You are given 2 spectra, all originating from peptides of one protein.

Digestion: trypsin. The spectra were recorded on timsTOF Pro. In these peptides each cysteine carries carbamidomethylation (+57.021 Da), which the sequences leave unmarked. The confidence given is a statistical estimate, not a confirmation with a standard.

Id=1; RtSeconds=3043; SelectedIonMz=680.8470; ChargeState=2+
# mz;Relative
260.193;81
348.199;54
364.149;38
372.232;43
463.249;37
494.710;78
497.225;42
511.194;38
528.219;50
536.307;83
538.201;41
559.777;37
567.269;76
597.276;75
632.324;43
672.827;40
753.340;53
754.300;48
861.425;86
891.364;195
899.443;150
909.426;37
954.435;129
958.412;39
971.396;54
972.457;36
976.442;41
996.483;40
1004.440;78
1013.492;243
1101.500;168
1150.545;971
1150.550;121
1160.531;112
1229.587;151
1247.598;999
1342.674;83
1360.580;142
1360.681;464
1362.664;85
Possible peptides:
* IPHNFESFEIK (99%)
What each peak is:
1247.598: y10+
1360.681: p+
1013.492: y8+
1101.500: b9+
1229.587: y10-H2O+
899.443: y7+
954.435: b8-H2O+
1150.550: y9+
536.307: y4+
260.193: y2+
567.269: y9-NH3++
348.199: b3+
528.219: int. HNFE
364.149: int. FES
972.457: b8+

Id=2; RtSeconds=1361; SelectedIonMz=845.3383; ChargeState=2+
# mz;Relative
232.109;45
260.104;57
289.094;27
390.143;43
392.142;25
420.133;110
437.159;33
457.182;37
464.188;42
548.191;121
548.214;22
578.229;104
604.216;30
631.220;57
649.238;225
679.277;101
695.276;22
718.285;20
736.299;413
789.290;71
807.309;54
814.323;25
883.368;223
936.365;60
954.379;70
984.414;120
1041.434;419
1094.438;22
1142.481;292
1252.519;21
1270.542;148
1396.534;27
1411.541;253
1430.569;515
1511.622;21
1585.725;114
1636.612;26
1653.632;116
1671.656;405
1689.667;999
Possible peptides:
* CVCQTGTFGTNCER (99%)
What each peak is:
1689.667: p+
1430.569: y12+
1041.434: y9+
736.299: y6+
1142.481: y10+
649.238: b5+
883.368: y7+
1270.542: y11+
548.191: b4+
984.414: y8+
420.133: b3+
578.229: y4+
679.277: y5+
789.290: b7-H2O+
954.379: b8+
936.365: b8-H2O+
260.104: b2+
807.309: b7+
232.109: a2+
390.143: int. CQT
464.188: y3+
289.094: int. CQ
392.142: a3+
1094.438: b10-H2O+
1252.519: y11-H2O+
1511.622: y13-H2O+
718.285: y6-H2O+

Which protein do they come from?
Complement component 6, duplicate 2 (LOC116034818, A0A8D0DE00, Sander lucioperca).

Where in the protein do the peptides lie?
IPHNFESFEIK (319-329), CVCQTGTFGTNCER (573-586).

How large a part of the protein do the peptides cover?
25 of 967 residues; coverage 3%.